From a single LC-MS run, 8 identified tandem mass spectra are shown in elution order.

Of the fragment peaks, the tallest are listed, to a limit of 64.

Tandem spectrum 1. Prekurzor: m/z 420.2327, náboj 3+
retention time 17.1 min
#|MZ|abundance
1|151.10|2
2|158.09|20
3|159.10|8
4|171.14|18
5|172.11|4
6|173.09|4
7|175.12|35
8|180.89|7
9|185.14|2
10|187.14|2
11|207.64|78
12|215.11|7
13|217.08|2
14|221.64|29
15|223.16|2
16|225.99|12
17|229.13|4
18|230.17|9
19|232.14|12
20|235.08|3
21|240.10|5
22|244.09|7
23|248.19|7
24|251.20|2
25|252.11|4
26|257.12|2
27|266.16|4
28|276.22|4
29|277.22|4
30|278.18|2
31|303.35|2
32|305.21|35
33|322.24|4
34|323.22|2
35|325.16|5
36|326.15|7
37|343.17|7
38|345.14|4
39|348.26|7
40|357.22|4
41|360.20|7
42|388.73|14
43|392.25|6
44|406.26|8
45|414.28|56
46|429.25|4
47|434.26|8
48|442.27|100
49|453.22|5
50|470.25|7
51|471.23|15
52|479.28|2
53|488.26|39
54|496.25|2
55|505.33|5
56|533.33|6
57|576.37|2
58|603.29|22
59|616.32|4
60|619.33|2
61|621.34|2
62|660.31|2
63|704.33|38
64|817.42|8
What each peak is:
ion	m/z
y1+	175.12
y2+	232.14
y3+	360.20
y4+	488.26
y5+	603.29
y6+	704.33
y7+	817.42
b1+	442.27
b1++	221.64
b2++	278.18
y1-NH3+	158.09
y2-NH3+	215.11
y3-NH3+	343.17
y4-H2O+	470.25
y4-NH3+	471.23
a1+	414.28
int(TD)	217.08
int(QQ-CO)	229.13
int(DQ)	244.09
int(QQ)	257.12
int(TDQ)	345.14
whole tag	305.21
Likeliest peptide: [TMTpro]-HITDQQGR (prob. 0.99)
Calculated mass: 1257.6750 Da
Protein: Krev interaction trapped protein 1 (Krit1, A6K277)
Residues: 383-390
Taxon: Rattus norvegicus

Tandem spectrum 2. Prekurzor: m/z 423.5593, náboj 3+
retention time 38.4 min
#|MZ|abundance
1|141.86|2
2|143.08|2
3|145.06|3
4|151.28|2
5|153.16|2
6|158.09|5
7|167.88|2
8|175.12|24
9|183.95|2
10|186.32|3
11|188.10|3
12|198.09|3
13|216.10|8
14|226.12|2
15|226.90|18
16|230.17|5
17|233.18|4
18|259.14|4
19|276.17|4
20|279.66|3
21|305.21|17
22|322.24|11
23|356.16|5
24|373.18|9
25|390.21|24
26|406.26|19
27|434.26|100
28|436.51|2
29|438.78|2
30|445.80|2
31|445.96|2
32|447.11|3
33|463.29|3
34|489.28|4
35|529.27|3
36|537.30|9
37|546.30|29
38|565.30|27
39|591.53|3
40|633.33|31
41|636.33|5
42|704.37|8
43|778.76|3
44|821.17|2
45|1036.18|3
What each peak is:
ion	m/z
y1+	175.12
y2+	276.17
y3+	390.21
y4+	489.28
y5+	546.30
y6+	633.33
y7+	704.37
b1+	434.26
b2+	565.30
b3+	636.33
y1-NH3+	158.09
y2-NH3+	259.14
y3-NH3+	373.18
y5-NH3+	529.27
a1+	406.26
a2+	537.30
int(SG)	145.06
int(NT-CO)	188.10
int(NT-H2O)	198.09
int(NT)	216.10
whole tag	305.21
Likeliest peptide: [TMTpro]-EMASGVNTR (prob. 0.99)
Calculated mass: 1267.6515 Da
Protein: V-type proton ATPase 116 kDa subunit a 1 (Atp6v0a1, P25286)
Residues: 256-264
Taxon: Rattus norvegicus

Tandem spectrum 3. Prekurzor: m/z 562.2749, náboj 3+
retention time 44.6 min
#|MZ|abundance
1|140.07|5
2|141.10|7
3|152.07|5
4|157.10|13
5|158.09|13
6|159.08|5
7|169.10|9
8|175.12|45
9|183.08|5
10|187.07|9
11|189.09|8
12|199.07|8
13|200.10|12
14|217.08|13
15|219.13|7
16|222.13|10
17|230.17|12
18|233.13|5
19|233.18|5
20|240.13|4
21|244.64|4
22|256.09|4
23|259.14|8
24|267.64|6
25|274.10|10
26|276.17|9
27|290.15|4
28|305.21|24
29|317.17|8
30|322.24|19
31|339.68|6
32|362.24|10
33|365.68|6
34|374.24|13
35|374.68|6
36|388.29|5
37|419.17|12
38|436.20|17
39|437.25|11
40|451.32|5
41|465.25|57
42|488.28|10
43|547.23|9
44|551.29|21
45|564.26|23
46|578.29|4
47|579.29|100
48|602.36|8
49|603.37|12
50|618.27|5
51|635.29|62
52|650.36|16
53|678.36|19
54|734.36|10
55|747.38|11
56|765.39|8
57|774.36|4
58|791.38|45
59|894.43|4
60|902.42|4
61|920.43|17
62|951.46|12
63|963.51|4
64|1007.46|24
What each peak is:
ion	m/z
y1+	175.12
y2+	276.17
y3+	436.20
y4+	564.26
y5+	635.29
y6+	734.36
y7+	791.38
y8+	920.43
y9+	1007.46
b1+	465.25
b2+	579.29
b3+	678.36
b4+	765.39
b5+	894.43
b6+	951.46
y1-NH3+	158.09
y2-NH3+	259.14
y3-NH3+	419.17
y4-NH3+	547.23
y5-NH3+	618.27
y7-NH3+	774.36
y8-H2O+	902.42
b4-H2O+	747.38
a1+	437.25
a2+	551.29
a3+	650.36
int(GV)	157.10
int(EG-CO)	159.08
int(EG)	187.07
int(SE-CO)	189.09
int(SE-H2O)	199.07
int(AQ)	200.10
int(SE)	217.08
int(SEG-H2O)	256.09
int(SEG)	274.10
whole tag	305.21
Likeliest peptide: [TMTpro]-C[Carbamidomethyl]NVSEGVAQC[Carbamidomethyl]TR (prob. 0.99)
Calculated mass: 1683.7993 Da

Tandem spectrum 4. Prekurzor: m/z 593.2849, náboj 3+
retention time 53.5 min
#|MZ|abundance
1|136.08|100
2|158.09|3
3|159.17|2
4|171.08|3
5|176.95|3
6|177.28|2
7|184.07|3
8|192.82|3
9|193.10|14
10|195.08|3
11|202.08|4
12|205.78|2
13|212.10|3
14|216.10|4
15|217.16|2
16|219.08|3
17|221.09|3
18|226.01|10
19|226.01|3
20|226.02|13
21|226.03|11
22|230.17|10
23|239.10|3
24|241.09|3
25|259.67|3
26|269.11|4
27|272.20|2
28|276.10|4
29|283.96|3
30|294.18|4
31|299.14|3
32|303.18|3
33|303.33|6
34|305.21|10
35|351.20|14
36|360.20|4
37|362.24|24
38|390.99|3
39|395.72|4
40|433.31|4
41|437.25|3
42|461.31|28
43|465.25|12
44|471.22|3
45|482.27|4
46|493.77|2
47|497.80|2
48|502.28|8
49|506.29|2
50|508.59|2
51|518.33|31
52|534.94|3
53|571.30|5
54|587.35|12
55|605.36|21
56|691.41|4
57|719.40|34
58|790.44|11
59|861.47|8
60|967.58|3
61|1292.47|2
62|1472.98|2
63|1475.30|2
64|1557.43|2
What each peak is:
ion	m/z
y2+	269.11
b1+	362.24
b2+	461.31
b3+	518.33
b4+	605.36
b5+	719.40
b6+	790.44
b7+	861.47
b4-H2O+	587.35
a2+	433.31
a5+	691.41
int(SN-H2O)	184.07
int(GY-CO)	193.10
int(SN)	202.08
int(SQ)	216.10
int(M[Oxidation]A)	219.08
int(GY)	221.09
int(QM[Oxidation])	276.10
immonium Y	136.08
whole tag	305.21
Likeliest peptide: [TMTpro]-GVGSNAATSQM[Oxidation]AGGYS (prob. 0.99)
Calculated mass: 1776.8273 Da
Protein: Plasmolipin (Pllp, P47987)
Residues: 167-182
Taxon: Rattus norvegicus

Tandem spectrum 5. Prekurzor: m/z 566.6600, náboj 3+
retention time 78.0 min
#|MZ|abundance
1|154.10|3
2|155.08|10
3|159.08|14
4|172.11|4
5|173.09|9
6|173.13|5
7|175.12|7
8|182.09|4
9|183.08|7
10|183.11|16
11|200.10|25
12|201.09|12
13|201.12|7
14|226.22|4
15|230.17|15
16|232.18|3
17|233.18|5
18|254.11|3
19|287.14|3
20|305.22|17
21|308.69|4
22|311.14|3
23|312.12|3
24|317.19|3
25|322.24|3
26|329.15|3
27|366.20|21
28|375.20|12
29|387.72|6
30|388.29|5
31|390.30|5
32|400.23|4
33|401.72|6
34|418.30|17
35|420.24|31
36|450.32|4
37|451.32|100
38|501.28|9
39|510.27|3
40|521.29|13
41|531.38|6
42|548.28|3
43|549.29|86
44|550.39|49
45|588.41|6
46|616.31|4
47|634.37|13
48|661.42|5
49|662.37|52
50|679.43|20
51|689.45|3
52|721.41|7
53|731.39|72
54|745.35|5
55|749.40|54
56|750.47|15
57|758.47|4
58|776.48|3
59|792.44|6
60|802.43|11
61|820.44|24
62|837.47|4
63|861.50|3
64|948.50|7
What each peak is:
ion	m/z
y1+	451.32
y2+	550.39
y3+	679.43
y4+	750.47
b1+	420.24
b2+	549.29
b3+	662.37
b4+	749.40
b5+	820.44
b6+	948.50
y3-H2O+	661.42
y5-NH3+	861.50
b4-H2O+	731.39
b5-H2O+	802.43
a2+	521.29
a3+	634.37
a4+	721.41
a5+	792.44
int(SA)	159.08
int(AQ-CO)	172.11
int(AE-CO)	173.09
int(LS-CO)	173.13
int(AE-H2O)	183.08
int(LS-H2O)	183.11
int(AQ)	200.10
int(AE)	201.09
int(LS)	201.12
int(SAQ)	287.14
int(QAE-H2O)	311.14
int(QAE)	329.15
whole tag	305.22
Likeliest peptide: [TMTpro]-DELSAQAEVK[TMTpro] (prob. 0.99)
Calculated mass: 1696.9493 Da
Protein: Spectrin beta chain, non-erythrocytic 2 (Sptbn2, Q9QWN8)
Residues: 1619-1628
Taxon: Rattus norvegicus

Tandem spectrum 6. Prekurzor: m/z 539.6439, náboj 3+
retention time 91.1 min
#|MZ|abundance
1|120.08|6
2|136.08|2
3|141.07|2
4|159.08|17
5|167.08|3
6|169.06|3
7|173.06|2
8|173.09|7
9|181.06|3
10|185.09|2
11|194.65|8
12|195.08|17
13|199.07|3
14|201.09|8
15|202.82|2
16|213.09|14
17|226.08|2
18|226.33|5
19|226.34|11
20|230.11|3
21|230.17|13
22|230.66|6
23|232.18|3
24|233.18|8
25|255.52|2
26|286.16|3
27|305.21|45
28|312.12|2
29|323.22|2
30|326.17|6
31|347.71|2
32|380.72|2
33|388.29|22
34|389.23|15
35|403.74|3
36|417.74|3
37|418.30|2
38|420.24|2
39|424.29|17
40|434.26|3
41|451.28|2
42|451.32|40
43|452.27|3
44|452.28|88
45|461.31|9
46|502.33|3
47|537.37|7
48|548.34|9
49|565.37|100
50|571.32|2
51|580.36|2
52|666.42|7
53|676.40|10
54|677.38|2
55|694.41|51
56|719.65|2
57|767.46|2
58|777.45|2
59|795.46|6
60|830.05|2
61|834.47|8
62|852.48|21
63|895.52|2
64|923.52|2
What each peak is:
ion	m/z
y1+	451.32
y3++	347.71
b1+	452.28
b2+	565.37
b3+	694.41
b4+	795.46
b5+	852.48
b6+	923.52
y2-NH3+	548.34
y3-NH3+	677.38
b3-H2O+	676.40
b4-H2O+	777.45
b5-H2O+	834.47
a1+	424.29
a2+	537.37
a3+	666.42
a4+	767.46
a6+	895.52
int(TG-H2O)	141.07
int(TG)	159.08
int(AE-CO)	173.09
int(AE)	201.09
int(TGA)	230.11
immonium F	120.08
whole tag	305.21
Likeliest peptide: [TMTpro]-FLETGAENK[TMTpro] (prob. 0.99)
Calculated mass: 1615.9067 Da
Protein: Guanine nucleotide exchange factor DBS (Mcf2l, Q63406)
Residues: 502-510
Taxon: Rattus norvegicus

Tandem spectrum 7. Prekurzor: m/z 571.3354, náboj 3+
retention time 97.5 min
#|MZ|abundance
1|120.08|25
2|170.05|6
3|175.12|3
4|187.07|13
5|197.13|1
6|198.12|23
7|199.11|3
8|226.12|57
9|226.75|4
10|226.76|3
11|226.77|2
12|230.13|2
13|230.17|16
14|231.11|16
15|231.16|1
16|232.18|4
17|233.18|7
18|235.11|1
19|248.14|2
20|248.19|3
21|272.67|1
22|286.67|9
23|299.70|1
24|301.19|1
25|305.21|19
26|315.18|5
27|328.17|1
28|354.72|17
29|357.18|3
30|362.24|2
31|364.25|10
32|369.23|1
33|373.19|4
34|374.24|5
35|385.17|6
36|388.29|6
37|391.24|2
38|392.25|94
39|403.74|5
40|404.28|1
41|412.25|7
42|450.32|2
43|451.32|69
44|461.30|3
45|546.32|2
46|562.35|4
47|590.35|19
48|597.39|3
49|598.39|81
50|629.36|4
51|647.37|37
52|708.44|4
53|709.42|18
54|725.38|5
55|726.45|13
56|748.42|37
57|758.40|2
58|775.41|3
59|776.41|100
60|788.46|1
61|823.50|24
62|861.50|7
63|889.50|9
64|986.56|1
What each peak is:
ion	m/z
y1+	451.32
y2+	598.39
y2++	299.70
y3+	726.45
y4+	823.50
y4++	412.25
b1+	392.25
b3+	590.35
b4+	647.37
b5+	776.41
b6+	889.50
y3-H2O+	708.44
y3-NH3+	709.42
y4-NH3++	403.74
b4-H2O+	629.36
b5-H2O+	758.40
a1+	364.25
a2+	461.30
a3+	562.35
a5+	748.42
a6+	861.50
int(GE)	187.07
int(PQ-CO)	198.12
int(PT)	199.11
int(PQ)	226.12
int(PQF)	373.19
int(PTGE)	385.17
immonium F	120.08
whole tag	305.21
Likeliest peptide: [TMTpro]-SPTGEIPQFK[TMTpro] (prob. 0.99)
Calculated mass: 1710.9802 Da
Protein: Disco-interacting protein 2 homolog C (Dip2c, D3ZZB0)
Residues: 508-517
Taxon: Rattus norvegicus

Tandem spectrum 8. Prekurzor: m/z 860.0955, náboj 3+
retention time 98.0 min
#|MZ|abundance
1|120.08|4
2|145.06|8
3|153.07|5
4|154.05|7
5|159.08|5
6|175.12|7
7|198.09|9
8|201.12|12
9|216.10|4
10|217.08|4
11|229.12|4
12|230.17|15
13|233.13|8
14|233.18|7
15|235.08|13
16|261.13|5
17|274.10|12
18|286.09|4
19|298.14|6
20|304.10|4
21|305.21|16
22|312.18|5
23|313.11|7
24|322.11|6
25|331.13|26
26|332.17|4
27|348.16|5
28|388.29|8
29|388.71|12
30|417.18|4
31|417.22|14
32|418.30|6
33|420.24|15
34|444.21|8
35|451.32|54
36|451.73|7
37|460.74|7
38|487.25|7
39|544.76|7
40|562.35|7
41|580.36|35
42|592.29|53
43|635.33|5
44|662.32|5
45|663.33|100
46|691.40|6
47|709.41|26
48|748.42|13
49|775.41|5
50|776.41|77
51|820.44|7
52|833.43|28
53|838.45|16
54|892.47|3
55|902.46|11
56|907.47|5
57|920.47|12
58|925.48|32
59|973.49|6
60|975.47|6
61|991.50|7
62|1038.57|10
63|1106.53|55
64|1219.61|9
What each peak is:
ion	m/z
y1+	451.32
y2+	580.36
y3+	709.41
y4+	838.45
y5+	925.48
y6+	1038.57
b1+	420.24
b3+	592.29
b4+	663.33
b5+	776.41
b6+	833.43
b7+	920.47
b8+	991.50
b9+	1106.53
b10+	1219.61
y2-H2O+	562.35
y3-H2O+	691.40
y4-H2O+	820.44
y5-H2O+	907.47
b7-H2O+	902.46
b8-H2O+	973.49
a4+	635.33
a5+	748.42
a7+	892.47
int(GS)	145.06
int(SA)	159.08
int(GSA-H2O)	198.09
int(LS)	201.12
int(GSA)	216.10
int(SE)	217.08
int(DL)	229.12
int(M[Oxidation]L-CO)	233.13
int(SM[Oxidation])	235.08
int(M[Oxidation]L)	261.13
int(SAD)	274.10
int(SSM[Oxidation]-H2O)	304.10
int(SSM[Oxidation])	322.11
int(GSAD)	331.13
int(SM[Oxidation]L)	348.16
whole tag	305.21
Likeliest peptide: [TMTpro]-DGDAIGSADLSSM[Oxidation]LSEEEK[TMTpro] (prob. 0.99)
Calculated mass: 2577.2613 Da
Protein: TPD52 like 1 (Tpd52l1, A0A8I6G8U7)
Residues: 18-36
Taxon: Rattus norvegicus

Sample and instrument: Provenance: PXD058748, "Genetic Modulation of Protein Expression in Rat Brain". The sample was sourced from Rattus norvegicus. For digestion, trypsin was used. For these measurements the instrument was Orbitrap Fusion and fragmentation was done by HCD.